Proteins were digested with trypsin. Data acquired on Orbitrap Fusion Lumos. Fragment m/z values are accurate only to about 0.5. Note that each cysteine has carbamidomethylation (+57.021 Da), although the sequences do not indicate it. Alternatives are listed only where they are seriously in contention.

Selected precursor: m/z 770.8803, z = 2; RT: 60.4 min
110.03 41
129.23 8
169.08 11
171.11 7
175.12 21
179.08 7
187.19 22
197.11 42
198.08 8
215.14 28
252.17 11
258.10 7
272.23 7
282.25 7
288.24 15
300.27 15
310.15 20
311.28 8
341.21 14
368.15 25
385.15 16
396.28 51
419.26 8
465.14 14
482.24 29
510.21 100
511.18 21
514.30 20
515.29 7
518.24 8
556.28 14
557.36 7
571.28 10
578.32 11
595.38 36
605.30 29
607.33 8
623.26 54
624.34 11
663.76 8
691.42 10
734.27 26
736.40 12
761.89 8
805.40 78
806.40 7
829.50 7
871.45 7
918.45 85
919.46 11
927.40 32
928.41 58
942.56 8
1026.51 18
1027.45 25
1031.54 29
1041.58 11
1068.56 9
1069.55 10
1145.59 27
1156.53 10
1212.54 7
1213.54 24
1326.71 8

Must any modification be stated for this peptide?
Yes, the peptide bears cyclisation to pyroglutamate on the N-terminus.

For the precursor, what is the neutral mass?
The expression (m/z − 1.00728) × 2 evaluates to 1539.746 Da.

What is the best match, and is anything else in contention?
[-17.0265]-QFHNIIAESTQNR - 99%

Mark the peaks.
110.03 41 immonium H
129.23 8 none
169.08 11 none
171.11 7 none
175.12 21 y1
179.08 7 none
187.19 22 none
197.11 42 none
198.08 8 none
215.14 28 none
252.17 11 none
258.10 7 none
272.23 7 y2-NH3
282.25 7 none
288.24 15 none
300.27 15 none
310.15 20 none
311.28 8 none
341.21 14 none
368.15 25 a3
385.15 16 none
396.28 51 b3
419.26 8 none
465.14 14 none
482.24 29 a4
510.21 100 b4
511.18 21 b4 iso1
514.30 20 none
515.29 7 none
518.24 8 y4
556.28 14 none
557.36 7 none
571.28 10 none
578.32 11 none
595.38 36 a5
605.30 29 y5 or b5-H2O
607.33 8 none
623.26 54 b5
624.34 11 b5 iso1
663.76 8 none
691.42 10 none
734.27 26 y6
736.40 12 b6
761.89 8 precursor-H2O++
805.40 78 y7
806.40 7 y7 iso1
829.50 7 none
871.45 7 none
918.45 85 y8
919.46 11 none
927.40 32 none
928.41 58 none
942.56 8 none
1026.51 18 none
1027.45 25 none
1031.54 29 y9
1041.58 11 none
1068.56 9 none
1069.55 10 none
1145.59 27 y10
1156.53 10 none
1212.54 7 none
1213.54 24 none
1326.71 8 none

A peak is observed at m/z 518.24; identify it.
The peak at m/z 518.24 comes from y4, that is, the last 4 residues (TQNR), charge 1+.

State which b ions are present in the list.
b3, b4, b5 and b6.